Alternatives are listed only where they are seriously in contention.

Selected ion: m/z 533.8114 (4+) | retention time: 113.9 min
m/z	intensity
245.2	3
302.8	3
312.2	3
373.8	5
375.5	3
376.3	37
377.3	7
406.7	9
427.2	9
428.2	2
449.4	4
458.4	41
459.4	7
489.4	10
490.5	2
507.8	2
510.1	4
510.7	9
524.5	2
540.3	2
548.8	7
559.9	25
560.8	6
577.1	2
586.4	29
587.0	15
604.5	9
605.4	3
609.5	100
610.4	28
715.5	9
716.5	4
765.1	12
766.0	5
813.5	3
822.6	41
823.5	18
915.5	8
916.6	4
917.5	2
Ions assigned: y2++ (245.2), y3++ (302.8), y1 (376.3), y1 M+1 (377.3), y6-H2O++ (449.4), y6++ or b2 (458.4), y2 (489.4), y2 M+1 (490.5), y7++ (507.8), b6++ (559.9), y3-H2O (586.4), y3 (604.5), y3 M+1 (605.4), b7++ (609.5), b9++ (715.5), b10++ (765.1), b11-H2O++ (813.5), b11++ (822.6), y6 (915.5), y6 M+1 (916.6)
What it could be:
1) (tmt)-VEGDMK(tmt)VPDVDIK(tmt) [99%]
Chemical formula: C86[13C]12H165N18[15N]3O28S
Calculated mass: 2131.2167 Da
Intensity explained: 71%
Bonds covered: 6 of 12
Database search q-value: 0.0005
From protein: Neuroblast differentiation-associated protein AHNAK (AHNAK, Q09666)
Organism: Homo sapiens
Measured neutral mass: 2131.216 Da
Order not shown by the fragments: V1-K6, P8-D9

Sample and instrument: Biological source: Homo sapiens. Proteolysis was carried out with trypsin. Mass spectrometer Orbitrap Fusion, fragmentation CID. Fragments were measured at unit resolution, so match them within 0.5 m/z.